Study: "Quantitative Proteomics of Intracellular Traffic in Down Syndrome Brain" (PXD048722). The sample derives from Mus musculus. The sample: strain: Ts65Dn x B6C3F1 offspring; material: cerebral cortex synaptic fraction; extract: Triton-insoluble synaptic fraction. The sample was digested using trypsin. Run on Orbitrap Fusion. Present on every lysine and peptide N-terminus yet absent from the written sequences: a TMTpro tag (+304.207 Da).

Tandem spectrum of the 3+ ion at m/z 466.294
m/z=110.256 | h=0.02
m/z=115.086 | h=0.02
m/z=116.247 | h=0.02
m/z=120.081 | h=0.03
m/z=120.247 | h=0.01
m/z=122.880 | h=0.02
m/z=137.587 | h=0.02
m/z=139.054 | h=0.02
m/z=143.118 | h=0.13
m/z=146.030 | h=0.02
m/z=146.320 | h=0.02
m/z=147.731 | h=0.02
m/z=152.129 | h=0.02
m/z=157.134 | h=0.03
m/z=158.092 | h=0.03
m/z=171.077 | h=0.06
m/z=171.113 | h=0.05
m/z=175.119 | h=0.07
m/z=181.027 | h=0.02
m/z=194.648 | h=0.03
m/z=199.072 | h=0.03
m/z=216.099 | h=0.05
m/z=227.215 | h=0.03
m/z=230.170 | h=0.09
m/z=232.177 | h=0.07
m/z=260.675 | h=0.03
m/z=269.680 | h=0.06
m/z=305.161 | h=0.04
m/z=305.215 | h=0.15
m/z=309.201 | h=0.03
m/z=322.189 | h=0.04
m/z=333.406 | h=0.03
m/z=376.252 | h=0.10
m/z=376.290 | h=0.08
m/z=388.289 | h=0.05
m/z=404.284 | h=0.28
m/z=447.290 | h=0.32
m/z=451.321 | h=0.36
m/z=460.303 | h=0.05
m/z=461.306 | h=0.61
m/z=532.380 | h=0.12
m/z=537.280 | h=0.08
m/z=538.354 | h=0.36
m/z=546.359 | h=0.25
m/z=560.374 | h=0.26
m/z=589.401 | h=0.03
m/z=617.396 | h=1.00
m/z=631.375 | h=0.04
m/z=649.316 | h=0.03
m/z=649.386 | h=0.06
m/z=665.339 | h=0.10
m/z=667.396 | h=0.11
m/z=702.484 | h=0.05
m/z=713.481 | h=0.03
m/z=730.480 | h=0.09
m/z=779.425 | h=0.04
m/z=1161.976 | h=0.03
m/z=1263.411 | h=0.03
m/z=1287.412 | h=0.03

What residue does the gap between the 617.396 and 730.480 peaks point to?
With a residue mass of 113.084, leucine or isoleucine (L/I) matches the gap of 113.084.

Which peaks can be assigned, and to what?
451.321 y1; 538.354 y2; 269.680 y2++; 667.396 y3; 404.284 b1; 461.306 b2; 560.374 b3; 617.396 b4; 730.480 b5; 260.675 y2-H2O++; 649.386 y3-H2O; 376.290 a1; 532.380 a3; 589.401 a4; 702.484 a5; 143.118 internal-GL-CO; 171.113 internal-GL; 305.215 cleaved tag

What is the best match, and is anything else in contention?
VGVGLESK
Posterior probability: 0.99

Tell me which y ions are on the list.
y1, y2 and y3.

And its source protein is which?
Tripartite motif-containing protein 46 (Trim46, Q7TNM2), residues 607 to 614.

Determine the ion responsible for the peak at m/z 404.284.
What appears at m/z 404.284 is b1, namely the first residue (V), charge 1+.